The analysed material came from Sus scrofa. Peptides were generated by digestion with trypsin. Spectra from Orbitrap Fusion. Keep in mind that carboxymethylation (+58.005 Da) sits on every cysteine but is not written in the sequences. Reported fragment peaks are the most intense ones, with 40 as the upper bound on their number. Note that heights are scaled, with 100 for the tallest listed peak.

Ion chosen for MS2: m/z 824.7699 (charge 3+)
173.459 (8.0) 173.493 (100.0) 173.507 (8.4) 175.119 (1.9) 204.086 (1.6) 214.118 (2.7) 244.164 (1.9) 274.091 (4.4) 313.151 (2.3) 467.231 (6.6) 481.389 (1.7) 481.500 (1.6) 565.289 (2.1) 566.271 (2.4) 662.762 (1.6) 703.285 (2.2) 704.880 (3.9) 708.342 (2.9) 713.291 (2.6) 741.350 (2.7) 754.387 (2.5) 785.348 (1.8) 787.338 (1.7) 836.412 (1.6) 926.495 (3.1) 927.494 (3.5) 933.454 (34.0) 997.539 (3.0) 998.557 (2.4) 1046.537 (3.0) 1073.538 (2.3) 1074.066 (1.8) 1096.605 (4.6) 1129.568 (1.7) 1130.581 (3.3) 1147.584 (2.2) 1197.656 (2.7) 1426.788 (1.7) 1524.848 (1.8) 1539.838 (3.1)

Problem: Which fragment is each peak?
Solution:
175.119 y1
566.271 y4
708.342 y6
836.412 y7
933.454 y8
467.231 y8++
1046.537 y9
1147.584 y10
1073.538 y19++
214.118 b2
997.539 b9
1096.605 b10
1197.656 b11
1426.788 b13
1539.838 b14
1129.568 y10-H2O
565.289 y10-H2O++
704.880 b13-H2O++

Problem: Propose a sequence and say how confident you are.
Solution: VNLATNRVEVTQTLPQAAYNNR (99%)